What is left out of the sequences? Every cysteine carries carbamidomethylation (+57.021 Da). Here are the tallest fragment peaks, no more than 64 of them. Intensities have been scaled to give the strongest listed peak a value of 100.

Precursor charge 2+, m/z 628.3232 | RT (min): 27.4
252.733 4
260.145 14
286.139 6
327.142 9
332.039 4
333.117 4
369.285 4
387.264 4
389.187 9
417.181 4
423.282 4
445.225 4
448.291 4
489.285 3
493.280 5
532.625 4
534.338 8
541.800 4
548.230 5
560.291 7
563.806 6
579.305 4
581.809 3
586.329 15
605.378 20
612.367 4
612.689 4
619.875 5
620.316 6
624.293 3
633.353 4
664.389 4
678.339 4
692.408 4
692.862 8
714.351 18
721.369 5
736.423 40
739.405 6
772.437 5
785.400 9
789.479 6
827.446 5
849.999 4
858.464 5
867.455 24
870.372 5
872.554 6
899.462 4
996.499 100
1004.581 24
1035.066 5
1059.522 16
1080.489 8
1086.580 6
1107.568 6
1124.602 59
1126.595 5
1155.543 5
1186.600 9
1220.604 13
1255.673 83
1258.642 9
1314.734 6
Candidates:
* MKEMMAFLVR 0.99
Modified residues: none; Calculated monoisotopic mass: 1254.6287 Da; Precursor error: +2.5 ppm; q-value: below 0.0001; Species: Homo sapiens; Precursor neutral mass: 1254.632 Da; Stretches of unproven order: L8-R10
Fragment matches: 387.264 [y3], 534.338 [y4], 605.378 [y5], 736.423 [y6], 867.455 [y7], 996.499 [y8], 1124.602 [y9], 260.145 [b2], 389.187 [b3], 1107.568 [y9-NH3]

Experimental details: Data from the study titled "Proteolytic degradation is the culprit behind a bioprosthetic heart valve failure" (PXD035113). The sample material stems from Homo sapiens. The study asks which factors drive structural valve deterioration of bioprosthetic heart valves fixed with ethylene glycol diglycidyl ether (EGDE) instead of glutaraldehyde. Proteomes of EGDE-treated bioprosthetic valves explanted because of structural valve deterioration were compared with native aortic valves excised for calcific aortic valve disease. The digestion used trypsin. The data come from maXis.